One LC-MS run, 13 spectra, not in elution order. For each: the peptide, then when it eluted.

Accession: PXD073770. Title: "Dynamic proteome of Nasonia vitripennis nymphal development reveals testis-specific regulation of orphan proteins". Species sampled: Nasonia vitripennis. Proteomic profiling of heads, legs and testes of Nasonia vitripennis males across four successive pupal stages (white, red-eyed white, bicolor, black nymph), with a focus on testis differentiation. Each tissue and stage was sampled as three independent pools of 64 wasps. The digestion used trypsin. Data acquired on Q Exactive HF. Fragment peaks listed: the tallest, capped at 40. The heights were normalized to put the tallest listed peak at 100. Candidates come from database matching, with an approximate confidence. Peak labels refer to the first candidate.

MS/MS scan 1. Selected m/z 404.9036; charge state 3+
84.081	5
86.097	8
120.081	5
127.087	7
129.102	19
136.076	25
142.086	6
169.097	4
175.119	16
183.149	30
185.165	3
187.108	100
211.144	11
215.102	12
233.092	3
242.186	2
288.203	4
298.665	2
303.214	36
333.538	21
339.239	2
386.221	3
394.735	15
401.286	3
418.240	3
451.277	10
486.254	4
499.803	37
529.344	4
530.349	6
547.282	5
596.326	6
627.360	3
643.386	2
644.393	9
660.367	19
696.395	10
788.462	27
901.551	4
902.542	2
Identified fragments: 175.119 = y1 +R | 303.214 = y2 +K | 418.240 = y3 +D | 547.282 = y4 +E | 660.367 = y5 +L | 788.462 = y6 +K | 394.735 = y6++ | 901.551 = y7 +I | 451.277 = y7++ | 499.803 = y8++ +P | 333.538 = y8+++ | 215.102 = b2 +DV | 386.221 = y6-NH3++ | 187.108 = a2 | 183.149 = int. PI-CO | 211.144 = int. PI | 242.186 = int. IK | 339.239 = int. PIK | 486.254 = int. KLED | 696.395 = int. PIKLED | 84.081 = imm K-NH3 | 86.097 = imm L/I
Interpretation: DVPIKLEDKR
Probability: 0.99
Recorded at 28.1 min

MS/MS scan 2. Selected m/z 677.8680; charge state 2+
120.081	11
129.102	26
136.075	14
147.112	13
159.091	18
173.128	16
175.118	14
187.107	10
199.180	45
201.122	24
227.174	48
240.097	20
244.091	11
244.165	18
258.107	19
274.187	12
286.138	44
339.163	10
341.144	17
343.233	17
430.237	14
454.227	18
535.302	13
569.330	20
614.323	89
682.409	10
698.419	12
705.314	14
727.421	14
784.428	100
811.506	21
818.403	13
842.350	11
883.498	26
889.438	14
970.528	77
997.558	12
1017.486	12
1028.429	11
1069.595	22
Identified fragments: 175.118 = y1 +R | 274.187 = y2 +V | 614.323 = y6 | 784.428 = y8 +GL | 883.498 = y9 +V | 970.528 = y10 +S | 1069.595 = y11 +V | 535.302 = y11++ | 286.138 = b3 +GDI | 454.227 = b5-H2O | 187.107 = int. VS | 244.091 = int. GGE | 341.144 = int. PGGE
Interpretation: GDIVSVGLPGGEVR
Probability: 0.99
Recorded at 62.5 min

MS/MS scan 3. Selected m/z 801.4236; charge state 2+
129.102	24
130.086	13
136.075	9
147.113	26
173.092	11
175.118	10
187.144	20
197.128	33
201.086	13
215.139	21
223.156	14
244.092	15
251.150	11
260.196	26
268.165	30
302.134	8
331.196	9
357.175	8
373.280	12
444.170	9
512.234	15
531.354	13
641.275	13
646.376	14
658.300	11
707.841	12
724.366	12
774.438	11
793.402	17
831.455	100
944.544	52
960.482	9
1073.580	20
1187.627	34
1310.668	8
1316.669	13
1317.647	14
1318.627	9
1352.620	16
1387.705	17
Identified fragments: 147.113 = y1 +K | 260.196 = y2 +I | 373.280 = y3 +I | 531.354 = y5 +SA | 646.376 = y6 +D | 774.438 = y7 +Q | 831.455 = y8 +G | 944.544 = y9 +L | 1073.580 = y10 +E | 1187.627 = y11 +N | 1316.669 = y12 +E | 1387.705 = y13 +A | 215.139 = b2 +LT | 658.300 = b6 | 129.102 = y1-H2O | 130.086 = y1-NH3 | 197.128 = b2-H2O | 268.165 = b3-H2O | 512.234 = b5-NH3 | 641.275 = b6-NH3 | 187.144 = a2 | 173.092 = int. TA | 201.086 = int. AE | 244.092 = int. EN | 302.134 = int. TAE | 357.175 = int. NEL | 444.170 = int. AENE
Interpretation: LTAENELGQDSAIIK
Probability: 0.99
Recorded at 54.6 min

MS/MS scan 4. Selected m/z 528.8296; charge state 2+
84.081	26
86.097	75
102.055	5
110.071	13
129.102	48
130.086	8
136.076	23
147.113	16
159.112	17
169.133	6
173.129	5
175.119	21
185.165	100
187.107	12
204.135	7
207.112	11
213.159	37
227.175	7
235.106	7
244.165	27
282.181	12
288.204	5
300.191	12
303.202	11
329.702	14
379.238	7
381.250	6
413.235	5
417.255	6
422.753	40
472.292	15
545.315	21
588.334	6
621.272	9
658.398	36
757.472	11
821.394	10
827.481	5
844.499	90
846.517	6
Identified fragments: 175.119 = y1 +R | 417.255 = y3 +NK | 545.315 = y4 +Q | 658.398 = y5 +I | 329.702 = y5++ | 757.472 = y6 +V | 379.238 = y6++ | 844.499 = y7 +S | 422.753 = y7++ | 472.292 = y8++ +V | 213.159 = b2 +LV | 300.191 = b3 +S | 282.181 = b3-H2O | 381.250 = b4-H2O | 185.165 = a2 | 159.112 = int. VS-CO | 187.107 = int. VS | 84.081 = imm K-NH3 | 86.097 = imm L/I
Interpretation: LVSVIQNKR
Probability: 0.99
Recorded at 22.1 min

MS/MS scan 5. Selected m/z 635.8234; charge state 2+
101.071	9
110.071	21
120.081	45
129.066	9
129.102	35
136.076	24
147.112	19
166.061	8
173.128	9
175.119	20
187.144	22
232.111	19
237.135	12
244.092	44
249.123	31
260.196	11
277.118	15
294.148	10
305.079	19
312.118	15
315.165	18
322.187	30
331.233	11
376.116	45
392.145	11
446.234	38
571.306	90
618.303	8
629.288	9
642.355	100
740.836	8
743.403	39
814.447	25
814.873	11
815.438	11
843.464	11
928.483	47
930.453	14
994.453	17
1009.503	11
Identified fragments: 175.119 = y1 +R | 446.234 = y4 +PSS | 642.355 = y6 +PV | 743.403 = y7 +T | 814.447 = y8 +A | 928.483 = y9 +N | 129.066 = b2 +GA | 244.092 = b3 +D | 629.288 = b7 | 101.071 = a2
Interpretation: GADVNATPVPSSR
Probability: 0.99
Recorded at 26.1 min

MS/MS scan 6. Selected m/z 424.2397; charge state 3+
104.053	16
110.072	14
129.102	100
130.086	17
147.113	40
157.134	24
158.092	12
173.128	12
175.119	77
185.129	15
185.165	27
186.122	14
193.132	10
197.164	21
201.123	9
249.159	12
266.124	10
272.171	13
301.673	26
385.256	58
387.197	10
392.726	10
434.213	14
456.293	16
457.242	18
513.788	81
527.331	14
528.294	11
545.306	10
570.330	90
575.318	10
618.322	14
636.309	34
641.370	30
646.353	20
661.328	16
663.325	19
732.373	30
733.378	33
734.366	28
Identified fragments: 175.119 = y1 +R | 385.256 = y3 +PL | 193.132 = y3++ | 456.293 = y4 +A | 527.331 = y5 +A | 641.370 = y6 +N | 434.213 = b4 | 158.092 = y1-NH3 | 110.072 = imm H
Interpretation: APHQPVNAAPLR
Probability: 0.99
Recorded at 22.2 min

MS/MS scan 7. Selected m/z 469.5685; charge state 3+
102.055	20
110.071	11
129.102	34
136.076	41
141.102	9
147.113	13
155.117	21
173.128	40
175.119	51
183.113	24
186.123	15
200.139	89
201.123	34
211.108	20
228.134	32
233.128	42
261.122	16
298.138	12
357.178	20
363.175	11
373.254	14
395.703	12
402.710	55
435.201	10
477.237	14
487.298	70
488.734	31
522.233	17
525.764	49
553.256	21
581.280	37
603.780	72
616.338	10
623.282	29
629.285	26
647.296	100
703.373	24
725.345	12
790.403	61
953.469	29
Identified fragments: 175.119 = y1 +R | 487.298 = y4 +PSK | 616.338 = y5 +E | 703.373 = y6 +S | 790.403 = y7 +S | 395.703 = y7++ | 953.469 = y8 +Y | 477.237 = y8++ | 525.764 = y9++ +P | 228.134 = b2 +NL | 357.178 = b3 +E | 581.280 = y10-H2O++ | 211.108 = b2-NH3 | 200.139 = a2 | 233.128 = int. PY-CO | 261.122 = int. PY | 102.055 = imm E | 136.076 = imm Y
Interpretation: NLEPYSSEPSKR
Probability: 0.99
Recorded at 21.4 min

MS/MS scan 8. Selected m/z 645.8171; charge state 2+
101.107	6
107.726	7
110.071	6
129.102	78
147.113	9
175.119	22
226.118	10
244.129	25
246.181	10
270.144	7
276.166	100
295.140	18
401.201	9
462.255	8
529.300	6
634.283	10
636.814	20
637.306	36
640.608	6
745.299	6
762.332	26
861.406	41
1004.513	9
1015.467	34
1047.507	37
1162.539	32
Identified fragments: 175.119 = y1 +R | 276.166 = y2 +T | 634.283 = y5 +NED | 762.332 = y6 +Q | 861.406 = y7 +V | 1047.507 = y9 +SV | 1162.539 = y10 +D | 244.129 = b2 +KD | 529.300 = b5 +SVV | 1015.467 = b9 | 226.118 = b2-H2O | 101.107 = a1 | 636.814 = prec-H2O++ | 637.306 = prec-NH3++ | 401.201 = int. DSVV
Interpretation: KDSVVQNEDTR
Probability: 0.99
Recorded at 10.8 min

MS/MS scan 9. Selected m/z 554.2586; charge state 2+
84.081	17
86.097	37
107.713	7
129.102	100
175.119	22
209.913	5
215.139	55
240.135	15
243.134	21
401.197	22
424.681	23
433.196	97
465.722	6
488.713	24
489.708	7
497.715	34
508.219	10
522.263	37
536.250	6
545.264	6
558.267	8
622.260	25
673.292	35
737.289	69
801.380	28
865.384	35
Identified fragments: 175.119 = y1 +R | 508.219 = y4 +AM[Oxidation]D | 622.260 = y5 +N | 737.289 = y6 +D | 865.384 = y7 +K | 433.196 = y7++ | 497.715 = y8++ +E | 243.134 = b2 +LE | 558.267 = y5-CH4SO | 673.292 = y6-CH4SO | 401.197 = y7-CH4SO++ | 424.681 = y7-NH3++ | 465.722 = y8-CH4SO++ | 488.713 = y8-H2O++ | 215.139 = a2 | 522.263 = prec-CH4SO++ | 84.081 = imm K-NH3 | 86.097 = imm L/I
Interpretation: LEKDNAM[Oxidation]DR
Probability: 0.99
Recorded at 4.7 min

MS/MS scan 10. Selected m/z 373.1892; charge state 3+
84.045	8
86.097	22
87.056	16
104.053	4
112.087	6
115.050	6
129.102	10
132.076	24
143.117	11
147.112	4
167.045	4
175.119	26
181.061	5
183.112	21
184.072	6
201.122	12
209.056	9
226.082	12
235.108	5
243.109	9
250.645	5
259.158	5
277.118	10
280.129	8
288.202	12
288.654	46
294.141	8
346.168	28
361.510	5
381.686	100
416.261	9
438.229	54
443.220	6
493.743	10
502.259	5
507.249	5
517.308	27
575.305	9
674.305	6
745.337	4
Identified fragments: 175.119 = y1 +R | 288.654 = y4++ +MNR | 346.168 = y5++ +D | 381.686 = y6++ +A | 438.229 = y7++ +L | 502.259 = y8++ +Q | 243.109 = b2 +NQ | 674.305 = y5-NH3 | 745.337 = y6-NH3 | 493.743 = y8-NH3++ | 226.082 = b2-NH3 | 87.056 = a1 | 84.045 = imm Q-NH3 | 86.097 = imm L/I | 104.053 = imm M | 112.087 = imm R-NH3
Interpretation: NQLADMNRR
Probability: 0.99
Recorded at 17.9 min

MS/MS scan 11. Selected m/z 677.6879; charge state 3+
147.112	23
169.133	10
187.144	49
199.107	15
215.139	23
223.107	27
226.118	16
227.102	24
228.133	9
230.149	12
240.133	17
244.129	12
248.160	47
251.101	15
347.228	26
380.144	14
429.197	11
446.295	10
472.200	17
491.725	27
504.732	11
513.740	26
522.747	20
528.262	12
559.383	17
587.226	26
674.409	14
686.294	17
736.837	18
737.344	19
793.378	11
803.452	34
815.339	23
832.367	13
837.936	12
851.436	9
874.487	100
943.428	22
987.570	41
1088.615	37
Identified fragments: 147.112 = y1 +K | 248.160 = y2 +T | 347.228 = y3 +V | 446.295 = y4 +V | 559.383 = y5 +L | 674.409 = y6 +D | 803.452 = y7 +E | 874.487 = y8 +A | 987.570 = y9 +I | 1088.615 = y10 +T | 837.936 = y15++ | 472.200 = b4 | 587.226 = b5 +D | 686.294 = b6 +V | 815.339 = b7 +E | 943.428 = b8 +K | 522.747 = b9++ +T | 736.837 = b13++ | 793.378 = b14++ +L | 230.149 = y2-H2O | 215.139 = y4-NH3++ | 513.740 = b9-H2O++ | 244.129 = int. DK | 429.197 = int. IAED | 737.344 = b13++ isotope
Interpretation: [Acetyl]-ADKDDVEKTIAEDLVVTK
Probability: 0.99
Recorded at 74.8 min

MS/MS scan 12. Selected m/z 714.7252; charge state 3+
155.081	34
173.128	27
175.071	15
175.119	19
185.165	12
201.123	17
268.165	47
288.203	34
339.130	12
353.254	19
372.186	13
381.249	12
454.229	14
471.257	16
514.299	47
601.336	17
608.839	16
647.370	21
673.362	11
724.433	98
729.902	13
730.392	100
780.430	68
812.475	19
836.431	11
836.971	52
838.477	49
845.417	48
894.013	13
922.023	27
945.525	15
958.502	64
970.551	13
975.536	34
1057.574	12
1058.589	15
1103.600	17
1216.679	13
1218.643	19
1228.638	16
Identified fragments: 175.119 = y1 +R | 288.203 = y2 +I | 514.299 = y4 +PE | 724.433 = y6 +PL | 838.477 = y7 +N | 975.536 = y8 +H | 1103.600 = y9 +Q | 1216.679 = y10 +L | 608.839 = y10++ | 673.362 = y11++ +E | 729.902 = y12++ +L | 780.430 = y13++ +T | 836.971 = y14++ +I | 922.023 = y16++ +GL | 970.551 = y17++ +P | 647.370 = y17+++ | 958.502 = y8-NH3 | 339.130 = b4-H2O | 175.071 = a2 | 155.081 = int. PG | 268.165 = int. PGL | 381.249 = int. PGLI
Interpretation: DSPGLITLELQHNPLPEIR
Probability: 0.99
Recorded at 81.0 min

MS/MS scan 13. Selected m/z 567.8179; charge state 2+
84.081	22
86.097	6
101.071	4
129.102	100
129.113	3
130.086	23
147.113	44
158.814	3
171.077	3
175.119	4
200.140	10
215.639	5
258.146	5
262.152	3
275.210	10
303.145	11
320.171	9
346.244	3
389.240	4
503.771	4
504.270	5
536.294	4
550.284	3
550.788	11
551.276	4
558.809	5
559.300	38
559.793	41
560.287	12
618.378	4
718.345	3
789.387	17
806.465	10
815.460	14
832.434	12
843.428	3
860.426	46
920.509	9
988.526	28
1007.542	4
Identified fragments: 147.113 = y1 +K | 275.210 = y2 +K | 346.244 = y3 +A | 815.460 = y8 | 320.171 = b2 +YR | 718.345 = b6 | 789.387 = b7 +A | 860.426 = b8 +A | 988.526 = b9 +K | 129.102 = y1-H2O | 130.086 = y1-NH3 | 303.145 = b2-NH3 | 832.434 = a8 | 558.809 = prec-H2O++ | 559.300 = prec-NH3++ | 200.140 = int. AK | 84.081 = imm K-NH3 | 129.113 = imm R
Interpretation: YRPETAAAKK
Probability: 0.99
Recorded at 7.7 min